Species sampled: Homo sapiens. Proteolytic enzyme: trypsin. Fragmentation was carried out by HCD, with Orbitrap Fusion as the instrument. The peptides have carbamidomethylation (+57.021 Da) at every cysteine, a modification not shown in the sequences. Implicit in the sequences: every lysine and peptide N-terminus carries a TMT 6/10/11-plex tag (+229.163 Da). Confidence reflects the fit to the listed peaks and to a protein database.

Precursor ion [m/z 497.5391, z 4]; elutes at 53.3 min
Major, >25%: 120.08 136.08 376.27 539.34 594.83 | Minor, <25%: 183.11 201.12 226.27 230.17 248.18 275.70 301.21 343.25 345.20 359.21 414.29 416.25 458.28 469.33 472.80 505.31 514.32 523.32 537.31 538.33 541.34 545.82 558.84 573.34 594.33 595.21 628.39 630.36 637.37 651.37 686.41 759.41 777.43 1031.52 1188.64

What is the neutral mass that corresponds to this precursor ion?
It comes to 1986.127 Da, via (m/z − 1.00728) × 4.

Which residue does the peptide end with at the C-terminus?
Lysine, i.e. K.

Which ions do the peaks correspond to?
y1 +K 376.27; y2 +Y 539.34; y3 +F 686.41; b1 +E 359.21; b3^2+ +KD 416.25; b4^2+ +L 472.80; b5^2+ +E 537.31; b6 +D 1188.64; b6^2+ 594.83; b7^2+ +L 651.37; immonium F 120.08; immonium Y 136.08; tag ion 230.17

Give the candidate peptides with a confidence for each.
EKDLEDLFYK (confidence 99%)

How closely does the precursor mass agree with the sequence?
Using the theoretical m/z of 497.5393, one obtains an error of -0.5 ppm.

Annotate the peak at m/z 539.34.
At m/z 539.34: y2, corresponding to the last 2 residues (YK), charge 1+.

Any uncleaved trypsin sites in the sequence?
1 found, after K2.